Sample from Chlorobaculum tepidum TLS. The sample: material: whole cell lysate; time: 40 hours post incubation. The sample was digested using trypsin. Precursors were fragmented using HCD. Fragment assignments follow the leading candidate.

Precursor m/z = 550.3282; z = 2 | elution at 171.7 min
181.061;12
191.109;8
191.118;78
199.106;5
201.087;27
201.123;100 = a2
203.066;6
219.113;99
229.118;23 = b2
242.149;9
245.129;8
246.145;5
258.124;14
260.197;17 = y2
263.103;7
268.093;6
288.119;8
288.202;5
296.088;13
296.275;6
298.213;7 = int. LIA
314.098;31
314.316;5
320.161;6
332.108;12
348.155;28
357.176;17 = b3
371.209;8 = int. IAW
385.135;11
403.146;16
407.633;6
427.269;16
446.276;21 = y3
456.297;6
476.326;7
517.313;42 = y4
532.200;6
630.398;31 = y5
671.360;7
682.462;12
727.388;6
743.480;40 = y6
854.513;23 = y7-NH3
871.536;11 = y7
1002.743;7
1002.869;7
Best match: DLQLIAWLK, 99%
Elemental formula: C53H86N12O13
Monoisotopic mass: 1098.6437 Da
Backbone bonds with an ion: 6 of 8
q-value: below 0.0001
Protein match: Dihydroorotase (pyrC, Q8KDK5)
Protein positions: 221-229
Precursor neutral mass: 1098.642 Da